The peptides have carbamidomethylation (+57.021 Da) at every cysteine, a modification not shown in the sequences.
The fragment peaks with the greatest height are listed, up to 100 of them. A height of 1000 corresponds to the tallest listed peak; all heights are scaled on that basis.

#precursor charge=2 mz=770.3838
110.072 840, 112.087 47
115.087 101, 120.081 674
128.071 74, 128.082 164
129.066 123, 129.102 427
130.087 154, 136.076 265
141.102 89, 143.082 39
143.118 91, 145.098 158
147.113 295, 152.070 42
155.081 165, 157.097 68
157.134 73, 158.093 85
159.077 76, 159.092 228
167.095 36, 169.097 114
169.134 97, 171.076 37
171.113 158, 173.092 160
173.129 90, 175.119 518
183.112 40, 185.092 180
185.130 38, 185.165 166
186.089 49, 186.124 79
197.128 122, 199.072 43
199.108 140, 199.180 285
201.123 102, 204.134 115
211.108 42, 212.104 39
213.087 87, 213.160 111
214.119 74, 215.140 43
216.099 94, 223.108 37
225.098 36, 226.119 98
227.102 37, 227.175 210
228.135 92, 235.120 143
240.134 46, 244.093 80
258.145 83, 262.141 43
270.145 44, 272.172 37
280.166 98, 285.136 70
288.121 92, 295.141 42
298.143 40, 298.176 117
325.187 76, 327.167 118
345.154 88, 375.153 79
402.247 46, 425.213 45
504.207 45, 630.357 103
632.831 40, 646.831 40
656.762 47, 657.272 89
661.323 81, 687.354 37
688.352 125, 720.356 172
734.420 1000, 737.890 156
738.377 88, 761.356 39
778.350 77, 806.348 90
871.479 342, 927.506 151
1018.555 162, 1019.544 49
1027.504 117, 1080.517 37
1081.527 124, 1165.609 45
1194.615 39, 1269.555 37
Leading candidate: TADSFFHPVISYR [confident]
Modified residues: none
Calculated monoisotopic mass: 1538.7518 Da
Explained intensity: 39%
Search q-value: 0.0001
Observed mass: 1538.753 Da
Ions assigned: {"imm H": 110.072, "imm R-NH3": 112.087, "imm F": 120.081, "imm Y": 136.076, "a2+": 145.098, "b2-H2O+": 155.081, "y1-NH3+": 158.093, "b2+": 173.092, "y1+": 175.119, "b3+": 288.121, "b4+": 375.153, "y3+": 425.213, "b5-H2O+": 504.207, "y6+": 734.420, "a7+": 778.350, "b7+": 806.348, "y7+": 871.479, "y8+": 1018.555, "y9+": 1165.609}

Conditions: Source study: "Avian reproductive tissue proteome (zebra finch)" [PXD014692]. The sample was taken from Taeniopygia guttata. Recorded for this sample: run type: fraction series; extract: RIPA buffer protein extract, SDS-PAGE in-gel tryptic digest. Protein cleavage by trypsin. Fragment spectra were generated by HCD and measured on Q Exactive.